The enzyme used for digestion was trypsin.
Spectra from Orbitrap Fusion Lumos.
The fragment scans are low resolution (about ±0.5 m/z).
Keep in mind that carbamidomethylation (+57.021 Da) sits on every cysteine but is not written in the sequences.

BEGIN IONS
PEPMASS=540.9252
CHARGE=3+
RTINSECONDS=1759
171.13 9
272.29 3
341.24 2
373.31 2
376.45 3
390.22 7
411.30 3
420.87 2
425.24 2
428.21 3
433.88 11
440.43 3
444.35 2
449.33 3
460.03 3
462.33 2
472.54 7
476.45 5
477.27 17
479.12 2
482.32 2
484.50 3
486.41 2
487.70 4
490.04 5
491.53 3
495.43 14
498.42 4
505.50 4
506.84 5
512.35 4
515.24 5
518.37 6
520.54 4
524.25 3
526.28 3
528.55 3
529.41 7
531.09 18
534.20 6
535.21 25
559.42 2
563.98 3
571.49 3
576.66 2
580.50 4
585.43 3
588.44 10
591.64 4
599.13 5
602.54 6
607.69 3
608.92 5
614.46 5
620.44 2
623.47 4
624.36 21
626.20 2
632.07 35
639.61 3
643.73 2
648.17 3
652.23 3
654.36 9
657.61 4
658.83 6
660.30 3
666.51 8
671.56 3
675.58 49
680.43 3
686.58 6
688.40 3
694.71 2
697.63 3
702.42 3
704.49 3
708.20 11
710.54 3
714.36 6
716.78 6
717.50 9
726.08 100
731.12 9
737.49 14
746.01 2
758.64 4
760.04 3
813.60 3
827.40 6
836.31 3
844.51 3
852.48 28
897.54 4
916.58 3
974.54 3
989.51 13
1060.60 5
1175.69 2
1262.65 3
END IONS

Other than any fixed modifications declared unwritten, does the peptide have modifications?
None to report.

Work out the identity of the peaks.
  390.22 y4
  477.27 y5
  624.36 y6
  737.49 y7
  852.48 y8
  989.51 y9
  495.43 y9^2
  1060.60 y10
  531.09 y10^2
  588.44 y11^2
  1262.65 y12
  632.07 y12^2
  675.58 y13^2
  726.08 y14^2
  171.13 b2
  341.24 b4-H2O
  428.21 b5-H2O
  433.88 b9-H2O^2
  535.21 precursor-H2O^3

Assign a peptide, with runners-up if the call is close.
GLTSSDAHDLFSGTGR (prob. 0.99)

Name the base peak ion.
m/z 726.08 = y14^2; the last 14 residues (TSSDAHDLFSGTGR), charge 2+.

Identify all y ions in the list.
y4, y5, y6, y7, y8, y9, y10, y11, y12, y13 and y14.